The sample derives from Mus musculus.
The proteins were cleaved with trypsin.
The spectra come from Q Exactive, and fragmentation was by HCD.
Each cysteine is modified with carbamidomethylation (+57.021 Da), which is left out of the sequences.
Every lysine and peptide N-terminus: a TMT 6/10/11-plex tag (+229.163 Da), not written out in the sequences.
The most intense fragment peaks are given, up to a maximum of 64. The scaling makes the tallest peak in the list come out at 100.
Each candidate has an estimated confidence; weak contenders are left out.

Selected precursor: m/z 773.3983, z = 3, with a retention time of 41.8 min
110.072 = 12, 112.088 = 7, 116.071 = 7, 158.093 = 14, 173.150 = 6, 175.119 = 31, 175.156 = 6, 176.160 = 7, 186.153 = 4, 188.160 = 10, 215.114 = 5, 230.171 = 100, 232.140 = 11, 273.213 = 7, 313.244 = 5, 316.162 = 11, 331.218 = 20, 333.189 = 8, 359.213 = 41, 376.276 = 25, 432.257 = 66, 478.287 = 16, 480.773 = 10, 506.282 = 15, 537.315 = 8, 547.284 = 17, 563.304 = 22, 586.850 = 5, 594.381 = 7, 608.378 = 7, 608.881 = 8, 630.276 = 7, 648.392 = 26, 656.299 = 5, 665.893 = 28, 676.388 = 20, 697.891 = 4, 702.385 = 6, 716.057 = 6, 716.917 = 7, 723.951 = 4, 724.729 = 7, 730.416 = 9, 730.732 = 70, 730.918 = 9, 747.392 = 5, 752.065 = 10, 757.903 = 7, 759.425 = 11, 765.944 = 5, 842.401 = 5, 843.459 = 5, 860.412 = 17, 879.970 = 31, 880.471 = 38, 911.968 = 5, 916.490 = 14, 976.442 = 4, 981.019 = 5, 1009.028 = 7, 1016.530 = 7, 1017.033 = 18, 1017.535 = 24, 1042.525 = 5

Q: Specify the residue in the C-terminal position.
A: Residue: arginine (R).

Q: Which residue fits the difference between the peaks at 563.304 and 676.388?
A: The difference is 113.084, which corresponds to leucine or isoleucine (L/I), residue mass 113.084.

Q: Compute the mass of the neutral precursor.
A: Result 2317.173 Da; calc: (m/z − 1.00728) × 3.

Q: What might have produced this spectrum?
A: {"EFGIM(+15.99)VKDEM(+15.99)TDVTGR": "almost certain, 99%"}

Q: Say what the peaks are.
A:
y1 175.12
y2 232.14
y3 333.19
y4 432.26
y5 547.28
b1 359.21
b2 506.28
b3 563.30
b4 676.39
b8(2+) 697.89
y1-NH3 158.09
y2-NH3 215.11
y3-NH3 316.16
y8-CH4SO 860.41
b5-CH4SO 759.43
a1 331.22
a2 478.29
a4 648.39
precursor-CH4SO(3+) 752.07
imm R-NH3 112.09
whole tag 230.17

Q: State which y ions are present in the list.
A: y1, y2, y3, y4 and y5.

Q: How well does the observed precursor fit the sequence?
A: Compared with the calculated m/z (773.3973), the error amounts to +1.3 ppm.

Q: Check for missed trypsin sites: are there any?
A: The sequence shows 1: after K7.

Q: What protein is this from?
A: Protein argonaute-2 (Ago2, Q8CJG0), residues 397 to 412.